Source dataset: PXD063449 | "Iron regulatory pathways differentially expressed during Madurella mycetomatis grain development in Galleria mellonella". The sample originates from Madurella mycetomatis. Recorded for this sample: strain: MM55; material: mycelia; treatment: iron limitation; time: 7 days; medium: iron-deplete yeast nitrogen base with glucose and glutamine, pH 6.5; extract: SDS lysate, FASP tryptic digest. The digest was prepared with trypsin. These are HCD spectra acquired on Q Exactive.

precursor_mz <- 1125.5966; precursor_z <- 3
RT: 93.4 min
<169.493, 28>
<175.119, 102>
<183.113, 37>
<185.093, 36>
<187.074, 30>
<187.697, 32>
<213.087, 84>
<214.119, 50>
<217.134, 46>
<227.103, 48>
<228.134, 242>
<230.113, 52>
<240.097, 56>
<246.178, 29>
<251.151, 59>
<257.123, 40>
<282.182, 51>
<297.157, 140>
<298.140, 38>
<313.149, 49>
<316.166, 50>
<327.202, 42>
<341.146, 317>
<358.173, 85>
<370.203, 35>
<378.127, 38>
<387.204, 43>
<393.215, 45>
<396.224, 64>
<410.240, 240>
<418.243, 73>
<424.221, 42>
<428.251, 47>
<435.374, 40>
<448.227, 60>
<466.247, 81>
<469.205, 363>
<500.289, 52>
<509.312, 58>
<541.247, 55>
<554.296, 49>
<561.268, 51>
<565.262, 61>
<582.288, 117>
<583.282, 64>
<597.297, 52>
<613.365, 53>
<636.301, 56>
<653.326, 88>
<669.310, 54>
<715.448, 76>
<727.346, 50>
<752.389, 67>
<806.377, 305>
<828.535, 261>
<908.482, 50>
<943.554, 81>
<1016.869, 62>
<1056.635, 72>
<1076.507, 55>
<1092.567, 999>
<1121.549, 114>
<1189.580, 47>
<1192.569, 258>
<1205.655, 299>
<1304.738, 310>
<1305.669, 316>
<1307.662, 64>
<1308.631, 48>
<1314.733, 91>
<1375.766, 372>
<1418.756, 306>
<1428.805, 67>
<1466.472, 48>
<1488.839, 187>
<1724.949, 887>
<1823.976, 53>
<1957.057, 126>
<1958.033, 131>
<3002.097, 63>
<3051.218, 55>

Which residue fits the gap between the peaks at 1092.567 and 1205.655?
Spacing 113.088 -> leucine or isoleucine (L/I), residue mass 113.084.

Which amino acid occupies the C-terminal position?
Arginine, written R.

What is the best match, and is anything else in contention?
IHSQPENPFAALIPDQQIAVIPSFTLESGVR
Probability: 0.99

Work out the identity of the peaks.
175.12 = y1 | 185.09 = int. PS | 213.09 = int. PD | 227.10 = int. PE | 251.15 = b2 | 257.12 = int. QQ | 313.15 = int. SQP | 316.17 = int. PFA | 341.15 = int. PEN | 387.20 = int. PFAA | 418.24 = y4 | 448.23 = b4-H2O | 466.25 = b4 | 469.21 = int. QPEN | 500.29 = int. PFAAL | 561.27 = b10++ | 582.29 = int. PDQQI | 653.33 = b12++ | 806.38 = b7 | 908.48 = y8 | 1092.57 = y10 | 1121.55 = b10 | 1192.57 = b11 | 1205.66 = y11 | 1304.74 = y12 | 1305.67 = b12 | 1307.66 = b24++ | 1375.77 = y13 | 1418.76 = b13 | 1488.84 = y14 | 1957.06 = y18